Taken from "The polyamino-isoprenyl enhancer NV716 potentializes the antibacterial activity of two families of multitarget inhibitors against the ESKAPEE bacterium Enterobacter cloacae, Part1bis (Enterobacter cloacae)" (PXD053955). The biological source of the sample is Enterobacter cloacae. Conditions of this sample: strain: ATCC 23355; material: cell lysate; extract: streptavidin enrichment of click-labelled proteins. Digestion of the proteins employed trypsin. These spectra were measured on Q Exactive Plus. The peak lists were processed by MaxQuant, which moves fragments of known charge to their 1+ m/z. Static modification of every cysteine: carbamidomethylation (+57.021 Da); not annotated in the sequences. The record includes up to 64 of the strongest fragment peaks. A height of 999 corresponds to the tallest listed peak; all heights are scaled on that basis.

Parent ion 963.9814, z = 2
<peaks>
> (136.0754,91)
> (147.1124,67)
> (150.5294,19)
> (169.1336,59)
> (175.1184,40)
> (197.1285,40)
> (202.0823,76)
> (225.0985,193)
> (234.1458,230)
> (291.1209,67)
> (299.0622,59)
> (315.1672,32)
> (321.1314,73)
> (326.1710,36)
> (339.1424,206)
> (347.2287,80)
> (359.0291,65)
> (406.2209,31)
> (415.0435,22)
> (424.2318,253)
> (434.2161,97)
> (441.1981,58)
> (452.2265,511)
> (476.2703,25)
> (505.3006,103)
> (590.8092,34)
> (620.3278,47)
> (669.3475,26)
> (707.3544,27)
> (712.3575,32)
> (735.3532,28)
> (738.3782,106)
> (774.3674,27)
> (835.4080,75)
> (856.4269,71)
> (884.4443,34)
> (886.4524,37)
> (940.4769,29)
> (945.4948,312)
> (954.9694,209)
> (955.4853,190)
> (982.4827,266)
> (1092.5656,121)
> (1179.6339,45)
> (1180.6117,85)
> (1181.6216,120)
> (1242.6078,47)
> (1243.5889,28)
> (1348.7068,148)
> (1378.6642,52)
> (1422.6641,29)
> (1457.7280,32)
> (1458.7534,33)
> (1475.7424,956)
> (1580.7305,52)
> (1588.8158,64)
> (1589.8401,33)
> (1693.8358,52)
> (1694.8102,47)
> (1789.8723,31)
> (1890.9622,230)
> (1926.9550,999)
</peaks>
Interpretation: HSNLPGTQFPLDDSAISK
Conf.: almost certain, 99%
Not ruled out: n/a
Chemical formula: C84H131N23O29; Precursor error: -0.0 ppm; Cleavages seen: 14 of 17; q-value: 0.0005; Neutral mass: 1925.948 Da; Order not fixed by the main ion series: G6-T7, P10-L11, S14-A15
Marked peaks: 147.1124 is y_1; 202.0823 is SN internal; 225.0985 is b_2; 234.1458 is y_2; 315.1672 is SNL internal; 321.1314 is b_3-H2O; 326.1710 is PLD internal; 339.1424 is b_3; 347.2287 is y_3; 424.2318 is a_4; 434.2161 is b_4-H2O; 441.1981 is PLDD internal; 452.2265 is b_4; 505.3006 is y_5; 620.3278 is y_6; 707.3544 is b_7; 735.3532 is y_7; 738.3782 is y_14(2+); 835.4080 is b_8; 886.4524 is y_17-H2O(2+); 945.4948 is y_9; 954.9694 is prec-H2O(2+); 955.4853 is prec-NH3(2+); 982.4827 is b_9; 1092.5656 is y_10; 1378.6642 is y_13; 1422.6641 is b_13; 1457.7280 is y_14-H2O; 1458.7534 is y_14-H2O iso1; 1475.7424 is y_14; 1580.7305 is b_15; 1588.8158 is y_15; 1589.8401 is y_15 iso1; 1693.8358 is b_16; 1789.8723 is y_17; 1926.9550 is prec